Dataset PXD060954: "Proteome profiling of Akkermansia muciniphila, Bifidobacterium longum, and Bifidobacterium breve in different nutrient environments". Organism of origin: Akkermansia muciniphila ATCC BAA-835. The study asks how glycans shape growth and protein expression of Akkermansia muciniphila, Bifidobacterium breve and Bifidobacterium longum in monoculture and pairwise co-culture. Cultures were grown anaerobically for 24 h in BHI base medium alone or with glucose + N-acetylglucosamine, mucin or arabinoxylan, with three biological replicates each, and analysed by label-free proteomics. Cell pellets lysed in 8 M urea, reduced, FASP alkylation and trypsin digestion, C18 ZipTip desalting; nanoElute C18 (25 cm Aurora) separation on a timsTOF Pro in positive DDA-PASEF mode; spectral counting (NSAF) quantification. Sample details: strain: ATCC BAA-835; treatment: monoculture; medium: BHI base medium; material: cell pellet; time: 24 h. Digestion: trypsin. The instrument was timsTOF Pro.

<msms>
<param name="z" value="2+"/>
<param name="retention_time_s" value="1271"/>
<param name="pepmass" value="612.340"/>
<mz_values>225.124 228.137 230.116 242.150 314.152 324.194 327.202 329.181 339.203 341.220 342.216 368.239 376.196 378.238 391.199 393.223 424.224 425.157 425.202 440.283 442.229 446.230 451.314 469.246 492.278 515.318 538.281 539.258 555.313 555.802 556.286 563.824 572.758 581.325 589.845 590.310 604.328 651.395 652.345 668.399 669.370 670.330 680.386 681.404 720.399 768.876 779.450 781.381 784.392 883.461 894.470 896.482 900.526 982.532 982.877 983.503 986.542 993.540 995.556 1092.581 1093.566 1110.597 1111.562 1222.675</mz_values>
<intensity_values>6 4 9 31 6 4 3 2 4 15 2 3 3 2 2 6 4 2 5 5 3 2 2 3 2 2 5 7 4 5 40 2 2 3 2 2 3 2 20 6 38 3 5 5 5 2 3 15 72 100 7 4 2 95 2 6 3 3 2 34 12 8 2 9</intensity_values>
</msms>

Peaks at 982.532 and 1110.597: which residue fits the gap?
Gap 128.065: glutamine (Q), residue mass 128.059.

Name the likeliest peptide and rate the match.
IQVVDLYFAR 99%

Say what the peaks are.
393.223: y3+, 556.286: y4+, 669.370: y5+, 784.392: y6+, 883.461: y7+, 442.229: y7++, 982.532: y8+, 1110.597: y9+, 555.802: y9++, 242.150: b2+, 341.220: b3+, 440.283: b4+, 555.313: b5+, 668.399: b6+, 376.196: y3-NH3+, 539.258: y4-NH3+, 652.345: y5-NH3+, 1092.581: y9-H2O+, 1093.566: y9-NH3+, 225.124: b2-NH3+, 324.194: b3-NH3+, 538.281: b5-NH3+, 327.202: internal-QVV, 424.224: internal-LYF

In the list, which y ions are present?
y3, y4, y5, y6, y7, y8 and y9.

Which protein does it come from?
Sulfate adenylyltransferase subunit 2 (cysD, B2URN8), residues 204 to 213.

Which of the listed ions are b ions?
b2, b3, b4, b5 and b6.

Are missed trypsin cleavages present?
Missed sites: 0.